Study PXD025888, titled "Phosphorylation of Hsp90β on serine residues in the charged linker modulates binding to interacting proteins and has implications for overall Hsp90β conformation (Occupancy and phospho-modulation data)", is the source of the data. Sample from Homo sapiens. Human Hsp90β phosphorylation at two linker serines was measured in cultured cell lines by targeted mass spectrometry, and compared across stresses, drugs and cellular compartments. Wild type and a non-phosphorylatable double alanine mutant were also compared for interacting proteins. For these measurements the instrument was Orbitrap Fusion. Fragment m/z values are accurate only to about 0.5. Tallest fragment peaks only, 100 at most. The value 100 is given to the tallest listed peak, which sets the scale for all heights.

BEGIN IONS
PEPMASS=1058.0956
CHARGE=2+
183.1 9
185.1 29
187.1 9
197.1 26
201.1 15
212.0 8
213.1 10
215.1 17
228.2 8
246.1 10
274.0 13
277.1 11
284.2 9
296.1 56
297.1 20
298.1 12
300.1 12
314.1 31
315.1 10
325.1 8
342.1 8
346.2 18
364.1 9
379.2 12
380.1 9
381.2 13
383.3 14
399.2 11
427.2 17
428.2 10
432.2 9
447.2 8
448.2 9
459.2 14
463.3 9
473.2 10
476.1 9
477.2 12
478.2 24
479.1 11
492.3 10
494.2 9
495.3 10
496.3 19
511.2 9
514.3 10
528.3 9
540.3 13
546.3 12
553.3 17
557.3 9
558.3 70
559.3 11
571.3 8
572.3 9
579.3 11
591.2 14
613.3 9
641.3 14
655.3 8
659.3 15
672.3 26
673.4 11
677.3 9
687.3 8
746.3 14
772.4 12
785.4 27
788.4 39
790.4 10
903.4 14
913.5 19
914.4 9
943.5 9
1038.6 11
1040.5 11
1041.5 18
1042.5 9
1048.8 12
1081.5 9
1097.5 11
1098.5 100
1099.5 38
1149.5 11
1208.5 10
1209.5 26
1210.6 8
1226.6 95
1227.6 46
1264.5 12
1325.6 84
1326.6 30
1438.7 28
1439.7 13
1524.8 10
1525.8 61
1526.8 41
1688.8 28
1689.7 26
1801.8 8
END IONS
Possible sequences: {"ITVLYSLVQGQQLNPYLR(+10)": 0.99}
Mods: a heavy SILAC label on R18; Formula: C91[13C]6H157N21[15N]4O27; Calculated mass: 2114.1763 Da; Precursor mass error: +0.1 ppm; Bonds covered: 15 of 17; Organism: Homo sapiens; Stretches of unproven order: I1-T2, P15-Y16
Fragment ions: y9 (1098.5); y10 (1226.6); y11 (1325.6); y4 (558.3); y13 (1525.8); b3-H2O (296.1); y10 iso1 (1227.6); y13 iso1 (1526.8); y9 iso1 (1099.5); b3 (314.1); y11 iso1 (1326.6); y1 (185.1); y12 (1438.7); y14 (1688.8); y6 (785.4); y14 iso1 (1689.7); y5 (672.3); b2-H2O (197.1); y10-NH3 (1209.5); y7 (913.5); y8 (1041.5); b4 (427.2); b2 (215.1); b6-H2O (659.3); y4-H2O (540.3); y12 iso1 (1439.7); b7-H2O (772.4); y2 (298.1); a4 (399.2); y4 iso1 (559.3); y5 iso1 (673.4); b7 (790.4); y9-NH3 (1081.5); b6 (677.3); a2 (187.1); y8 iso1 (1042.5); y7 iso1 (914.4); b5-H2O (572.3); y10-NH3 iso1 (1210.6); y5-NH3 (655.3); y15 (1801.8)